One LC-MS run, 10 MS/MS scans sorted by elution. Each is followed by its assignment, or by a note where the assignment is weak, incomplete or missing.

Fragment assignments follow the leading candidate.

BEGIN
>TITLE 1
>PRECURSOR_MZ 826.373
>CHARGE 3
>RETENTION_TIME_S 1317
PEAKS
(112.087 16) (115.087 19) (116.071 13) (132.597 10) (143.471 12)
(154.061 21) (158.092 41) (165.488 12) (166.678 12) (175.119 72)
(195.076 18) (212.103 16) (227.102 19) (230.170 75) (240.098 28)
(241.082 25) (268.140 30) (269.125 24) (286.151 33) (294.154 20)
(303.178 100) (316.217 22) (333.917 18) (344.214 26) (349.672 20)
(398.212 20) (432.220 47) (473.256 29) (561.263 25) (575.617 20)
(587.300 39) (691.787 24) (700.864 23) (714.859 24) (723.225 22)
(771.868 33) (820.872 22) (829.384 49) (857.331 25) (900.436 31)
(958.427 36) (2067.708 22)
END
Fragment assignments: 175.119 -> y1+, 303.178 -> y2+, 432.220 -> y3+, 561.263 -> y4+, 344.214 -> b1+, 473.256 -> b2+, 587.300 -> b3+, 900.436 -> b6+, 771.868 -> b11++, 829.384 -> b12++, 958.427 -> b14++, 158.092 -> y1-NH3+, 286.151 -> y2-NH3+, 820.872 -> b12-NH3++, 316.217 -> a1+, 112.087 -> imm R-NH3, 230.170 -> intact tag
Peptide matches:
* (tmt)-NENQQGLREEDDEEEEQR as its M+1 isotope | 0.99

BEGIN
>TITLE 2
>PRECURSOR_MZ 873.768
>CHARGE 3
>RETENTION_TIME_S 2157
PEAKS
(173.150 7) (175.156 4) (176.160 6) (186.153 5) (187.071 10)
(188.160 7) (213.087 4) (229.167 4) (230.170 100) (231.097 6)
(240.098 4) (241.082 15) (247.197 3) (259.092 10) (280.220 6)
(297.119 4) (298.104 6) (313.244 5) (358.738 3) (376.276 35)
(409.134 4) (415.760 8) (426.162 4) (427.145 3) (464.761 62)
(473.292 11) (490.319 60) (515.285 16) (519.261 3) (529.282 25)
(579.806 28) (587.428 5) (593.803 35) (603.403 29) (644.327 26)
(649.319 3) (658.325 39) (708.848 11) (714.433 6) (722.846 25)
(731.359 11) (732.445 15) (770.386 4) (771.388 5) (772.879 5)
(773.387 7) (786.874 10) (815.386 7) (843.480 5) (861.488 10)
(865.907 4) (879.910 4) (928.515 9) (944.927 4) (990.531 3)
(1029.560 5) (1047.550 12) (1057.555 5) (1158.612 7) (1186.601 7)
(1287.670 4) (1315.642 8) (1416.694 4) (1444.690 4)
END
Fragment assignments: no ion series assigned
Peptide matches: no peptide assigned

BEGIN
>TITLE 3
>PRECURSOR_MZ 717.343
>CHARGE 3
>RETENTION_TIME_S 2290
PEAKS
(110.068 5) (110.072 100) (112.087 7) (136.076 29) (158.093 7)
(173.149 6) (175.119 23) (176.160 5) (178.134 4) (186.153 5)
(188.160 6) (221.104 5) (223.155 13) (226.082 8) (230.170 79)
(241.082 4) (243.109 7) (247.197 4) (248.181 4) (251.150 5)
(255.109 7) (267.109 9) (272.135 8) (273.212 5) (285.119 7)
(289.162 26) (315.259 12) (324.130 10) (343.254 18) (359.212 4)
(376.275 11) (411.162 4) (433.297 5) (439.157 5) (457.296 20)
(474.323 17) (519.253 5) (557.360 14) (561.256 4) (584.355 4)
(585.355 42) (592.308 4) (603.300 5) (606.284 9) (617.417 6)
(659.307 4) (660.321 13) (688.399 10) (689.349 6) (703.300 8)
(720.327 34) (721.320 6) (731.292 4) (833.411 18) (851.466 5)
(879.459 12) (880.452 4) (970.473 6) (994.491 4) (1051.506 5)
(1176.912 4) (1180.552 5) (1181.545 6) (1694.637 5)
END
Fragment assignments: 175.119 -> y1+, 289.162 -> y2+, 519.253 -> y4+, 606.284 -> y5+, 720.327 -> y6+, 833.411 -> y7+, 970.473 -> y8+, 343.254 -> b1+, 457.296 -> b2+, 585.355 -> b3+, 879.459 -> b5+, 994.491 -> b6+, 1051.506 -> b7+, 1180.552 -> b8+, 659.307 -> b9++, 158.093 -> y1-NH3+, 272.135 -> y2-NH3+, 703.300 -> y6-NH3+, 315.259 -> a1+, 557.360 -> a3+, 851.466 -> a5+, 223.155 -> int HI-CO, 243.109 -> int NQ, 251.150 -> int HI, 267.109 -> int EH, 324.130 -> int GEH, 439.157 -> int N(deam)GEH, 110.072 -> imm H, 112.087 -> imm R-NH3, 136.076 -> imm Y, 230.170 -> intact tag
Peptide matches:
* (tmt)-INQMYN(deam)GEHINSTENR | 0.98

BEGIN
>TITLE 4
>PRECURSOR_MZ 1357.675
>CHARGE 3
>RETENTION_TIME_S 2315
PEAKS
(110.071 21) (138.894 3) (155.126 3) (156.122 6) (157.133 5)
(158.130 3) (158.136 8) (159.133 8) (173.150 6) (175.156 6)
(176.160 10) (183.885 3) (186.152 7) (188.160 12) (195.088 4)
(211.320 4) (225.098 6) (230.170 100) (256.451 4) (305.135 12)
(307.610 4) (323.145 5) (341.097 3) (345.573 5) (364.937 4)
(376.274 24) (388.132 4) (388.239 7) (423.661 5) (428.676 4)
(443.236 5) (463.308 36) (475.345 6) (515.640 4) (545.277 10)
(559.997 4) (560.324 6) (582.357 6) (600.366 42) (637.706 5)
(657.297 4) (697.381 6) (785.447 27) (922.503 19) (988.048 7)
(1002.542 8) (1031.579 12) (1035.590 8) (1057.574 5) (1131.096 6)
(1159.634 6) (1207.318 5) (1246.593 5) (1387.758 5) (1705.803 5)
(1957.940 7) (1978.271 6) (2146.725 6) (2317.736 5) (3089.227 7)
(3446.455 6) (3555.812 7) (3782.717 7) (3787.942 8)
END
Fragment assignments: 376.274 -> y1+, 463.308 -> y2+, 600.366 -> y3+, 785.447 -> y5+, 922.503 -> y6+, 1035.590 -> y7+, 545.277 -> b3+, 1031.579 -> b5+, 1159.634 -> b6+, 1387.758 -> b8+, 1131.096 -> b13++, 582.357 -> y3-H2O+, 1057.574 -> b12-H2O++, 388.239 -> a2+, 323.145 -> int HGQ, 388.132 -> int EEE, 110.071 -> imm H, 230.170 -> intact tag
Peptide matches:
* (tmt)-GEEK(tmt)EQVEEK(tmt)EEEEEEEEEIHGQHSK(tmt) as its M+1 isotope | 0.90

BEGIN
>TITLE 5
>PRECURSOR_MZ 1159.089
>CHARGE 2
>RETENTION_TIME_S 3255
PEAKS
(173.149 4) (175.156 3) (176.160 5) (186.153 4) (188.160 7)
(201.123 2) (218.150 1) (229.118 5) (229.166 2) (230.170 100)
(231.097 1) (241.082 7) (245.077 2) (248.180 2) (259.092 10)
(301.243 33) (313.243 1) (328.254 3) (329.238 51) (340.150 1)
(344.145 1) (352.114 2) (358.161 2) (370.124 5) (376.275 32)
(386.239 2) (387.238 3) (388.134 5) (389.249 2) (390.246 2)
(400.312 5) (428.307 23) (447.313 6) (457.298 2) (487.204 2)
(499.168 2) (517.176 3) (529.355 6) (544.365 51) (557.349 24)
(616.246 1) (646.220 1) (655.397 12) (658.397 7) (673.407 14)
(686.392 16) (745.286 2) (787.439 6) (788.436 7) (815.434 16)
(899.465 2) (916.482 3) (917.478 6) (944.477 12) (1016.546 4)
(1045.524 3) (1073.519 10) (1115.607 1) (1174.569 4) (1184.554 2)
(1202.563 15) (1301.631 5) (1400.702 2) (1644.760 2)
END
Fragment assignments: no ion series assigned
Peptide matches: no peptide assigned

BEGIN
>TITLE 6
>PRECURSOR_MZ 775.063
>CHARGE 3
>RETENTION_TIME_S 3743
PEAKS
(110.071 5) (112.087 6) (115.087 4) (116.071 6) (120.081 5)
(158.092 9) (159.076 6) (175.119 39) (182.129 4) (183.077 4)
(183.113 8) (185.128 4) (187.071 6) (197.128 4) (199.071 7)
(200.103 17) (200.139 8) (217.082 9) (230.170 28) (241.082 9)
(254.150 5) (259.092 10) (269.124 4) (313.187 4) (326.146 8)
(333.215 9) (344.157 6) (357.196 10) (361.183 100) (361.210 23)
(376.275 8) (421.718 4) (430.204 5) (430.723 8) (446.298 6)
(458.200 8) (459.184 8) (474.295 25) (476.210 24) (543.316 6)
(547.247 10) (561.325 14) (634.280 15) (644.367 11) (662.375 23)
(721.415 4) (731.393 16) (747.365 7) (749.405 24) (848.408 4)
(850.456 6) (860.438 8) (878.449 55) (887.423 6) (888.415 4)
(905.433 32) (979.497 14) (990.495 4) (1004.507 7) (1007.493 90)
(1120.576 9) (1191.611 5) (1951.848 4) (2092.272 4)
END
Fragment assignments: 175.119 -> y1+, 361.183 -> y3+, 476.210 -> y4+, 547.247 -> y5+, 634.280 -> y6+, 747.365 -> y7+, 848.408 -> y8+, 905.433 -> y9+, 1004.507 -> y10+, 361.210 -> b1+, 474.295 -> b2+, 561.325 -> b3+, 662.375 -> b4+, 749.405 -> b5+, 878.449 -> b6+, 1007.493 -> b7+, 1120.576 -> b8+, 1191.611 -> b9+, 158.092 -> y1-NH3+, 344.157 -> y3-NH3+, 458.200 -> y4-H2O+, 459.184 -> y4-NH3+, 887.423 -> y9-H2O+, 543.316 -> b3-H2O+, 644.367 -> b4-H2O+, 731.393 -> b5-H2O+, 860.438 -> b6-H2O+, 333.215 -> a1+, 446.298 -> a2+, 721.415 -> a5+, 850.456 -> a6+, 979.497 -> a7+, 159.076 -> int GT, 185.128 -> int IA, 187.071 -> int AN(deam), 199.071 -> int SE-H2O, 200.103 -> int AQ, 217.082 -> int SE, 241.082 -> int EE-H2O, 259.092 -> int EE, 313.187 -> int IAQ, 112.087 -> imm R-NH3, 230.170 -> intact tag
Peptide matches:
* (tmt)-MISTSEEIAQVGTISAN(deam)GER | 0.99

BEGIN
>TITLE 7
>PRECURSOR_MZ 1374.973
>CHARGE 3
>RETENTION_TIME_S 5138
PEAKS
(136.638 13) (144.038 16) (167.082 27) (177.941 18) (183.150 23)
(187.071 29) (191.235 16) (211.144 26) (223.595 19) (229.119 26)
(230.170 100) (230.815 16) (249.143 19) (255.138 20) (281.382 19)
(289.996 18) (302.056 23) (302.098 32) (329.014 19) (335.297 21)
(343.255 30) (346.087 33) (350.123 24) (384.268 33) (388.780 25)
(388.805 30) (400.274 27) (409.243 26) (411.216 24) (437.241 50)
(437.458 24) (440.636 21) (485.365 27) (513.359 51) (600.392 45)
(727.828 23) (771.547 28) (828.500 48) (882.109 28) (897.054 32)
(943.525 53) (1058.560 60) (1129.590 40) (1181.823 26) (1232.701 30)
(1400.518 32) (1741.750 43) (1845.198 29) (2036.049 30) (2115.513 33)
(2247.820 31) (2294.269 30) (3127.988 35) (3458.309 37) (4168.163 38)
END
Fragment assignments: 343.255 -> b1+, 400.274 -> b2+, 513.359 -> b3+, 600.392 -> b4+, 828.500 -> b6+, 943.525 -> b7+, 1058.560 -> b8+, 1129.590 -> b9+, 485.365 -> a3+, 302.098 -> int DDA, 346.087 -> int DDD, 437.241 -> int PPLE, 230.170 -> intact tag
Peptide matches:
* (tmt)-LGLSIDDDATEADADMPPLEEADADAEGSK(tmt)MEEVD | 0.50
* (tmt)-LGLSIDDDAVEADADMPPLEEADADAEGSK(tmt)MEEVD as its M+2 isotope | 0.05
More than one sequence is compatible with the scan.

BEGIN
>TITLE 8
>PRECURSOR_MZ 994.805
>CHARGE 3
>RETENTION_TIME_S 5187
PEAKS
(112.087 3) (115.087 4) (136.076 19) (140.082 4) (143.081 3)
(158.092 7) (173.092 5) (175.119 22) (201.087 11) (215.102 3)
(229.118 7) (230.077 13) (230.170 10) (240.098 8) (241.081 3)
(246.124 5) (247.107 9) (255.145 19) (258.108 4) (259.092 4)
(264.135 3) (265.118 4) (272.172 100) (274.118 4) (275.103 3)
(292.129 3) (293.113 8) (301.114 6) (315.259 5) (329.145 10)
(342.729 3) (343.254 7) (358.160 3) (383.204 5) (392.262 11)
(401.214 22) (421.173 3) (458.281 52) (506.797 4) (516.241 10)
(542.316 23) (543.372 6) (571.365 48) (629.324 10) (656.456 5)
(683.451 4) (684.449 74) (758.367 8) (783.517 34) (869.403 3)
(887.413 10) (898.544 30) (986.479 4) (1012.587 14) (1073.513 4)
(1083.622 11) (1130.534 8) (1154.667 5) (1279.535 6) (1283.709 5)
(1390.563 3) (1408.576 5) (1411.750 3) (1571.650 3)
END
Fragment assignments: 175.119 -> y1+, 272.172 -> y2+, 401.214 -> y3+, 516.241 -> y4+, 629.324 -> y5+, 758.367 -> y6+, 887.413 -> y7+, 986.479 -> y8+, 1073.513 -> y9+, 1130.534 -> y10+, 1279.535 -> y11+, 1408.576 -> y12+, 343.254 -> b1+, 458.281 -> b2+, 571.365 -> b3+, 684.449 -> b4+, 783.517 -> b5+, 898.544 -> b6+, 1012.587 -> b7+, 1083.622 -> b8+, 1154.667 -> b9+, 1283.709 -> b10+, 1411.750 -> b11+, 158.092 -> y1-NH3+, 255.145 -> y2-NH3+, 383.204 -> y3-H2O+, 869.403 -> y7-H2O+, 1390.563 -> y12-H2O+, 315.259 -> a1+, 543.372 -> a3+, 656.456 -> a4+, 115.087 -> int AA-CO, 143.081 -> int AA, 173.092 -> int AE-CO, 201.087 -> int AE, 215.102 -> int VN[+0.9840], 229.118 -> int DI, 230.077 -> int N[+0.9840]N, 240.098 -> int EQ-H2O, 241.081 -> int EE-H2O, 258.108 -> int EQ, 259.092 -> int EE, 264.135 -> int QY-CO, 265.118 -> int YE-CO, 275.103 -> int YE-H2O, 292.129 -> int QY, 293.113 -> int YE, 301.114 -> int N[+0.9840]NA, 329.145 -> int VN[+0.9840]N, 358.160 -> int VEE, 421.173 -> int EQY, 112.087 -> imm R-NH3, 136.076 -> imm Y, 230.170 -> intact tag
Peptide matches:
* [+229.1629]-IDILVN[+0.9840]NAAEQYEC[+45.9877]GSVEEIDEPR | 0.90

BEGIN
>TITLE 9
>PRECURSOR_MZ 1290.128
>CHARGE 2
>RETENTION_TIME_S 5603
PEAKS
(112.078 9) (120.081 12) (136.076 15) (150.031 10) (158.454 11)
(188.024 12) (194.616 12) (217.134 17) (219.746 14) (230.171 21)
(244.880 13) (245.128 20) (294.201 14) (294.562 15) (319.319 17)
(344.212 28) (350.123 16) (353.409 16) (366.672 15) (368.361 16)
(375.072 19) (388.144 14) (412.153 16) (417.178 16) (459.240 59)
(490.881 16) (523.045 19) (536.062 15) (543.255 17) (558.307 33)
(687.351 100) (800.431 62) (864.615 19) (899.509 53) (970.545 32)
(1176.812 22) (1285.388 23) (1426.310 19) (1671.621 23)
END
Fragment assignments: 344.212 -> b1+, 459.240 -> b2+, 558.307 -> b3+, 687.351 -> b4+, 800.431 -> b5+, 899.509 -> b6+, 970.545 -> b7+, 412.153 -> y3-H2O+, 217.134 -> int PF-CO, 245.128 -> int PF, 120.081 -> imm F, 136.076 -> imm Y, 230.171 -> intact tag
Peptide matches:
* (tmt)-NDVELVAINDPFITTDYM(ox)TY | 0.80
* (tmt)-NDVELVAINDP(ox)FITTDYMTY | 0.05
Same sequence; the site is what is uncertain.

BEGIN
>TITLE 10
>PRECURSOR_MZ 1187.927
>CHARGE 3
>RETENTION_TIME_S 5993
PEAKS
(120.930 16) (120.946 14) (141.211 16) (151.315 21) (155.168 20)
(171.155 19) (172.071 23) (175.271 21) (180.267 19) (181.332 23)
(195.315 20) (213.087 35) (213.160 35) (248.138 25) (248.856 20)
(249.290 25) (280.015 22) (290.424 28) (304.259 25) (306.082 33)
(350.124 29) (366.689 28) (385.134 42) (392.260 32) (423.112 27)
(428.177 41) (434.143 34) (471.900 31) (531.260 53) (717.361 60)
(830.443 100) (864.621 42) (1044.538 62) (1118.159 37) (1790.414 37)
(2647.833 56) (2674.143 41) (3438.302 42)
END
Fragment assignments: 531.260 -> b3+, 717.361 -> b5+, 830.443 -> b6+, 1044.538 -> b8+
Peptide matches:
* (tmt)-EGDSVIVDADSDGNVIVLN(deam)GSTGAPDSLSDVLTV as its M+1 isotope | 0.50
* (tmt)-EGDSVIVDADSDGN(deam)VIVLNGSTGAPDSLSDVLTV as its M+1 isotope | 0.05

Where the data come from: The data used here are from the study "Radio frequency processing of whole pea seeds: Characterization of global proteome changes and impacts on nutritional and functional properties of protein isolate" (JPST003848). The sample material stems from Lathyrus oleraceus subsp. oleraceus. The sample: material: seed protein isolate. Enzymatic digestion was performed using trypsin. MS2 spectra: HCD, acquired on Q Exactive.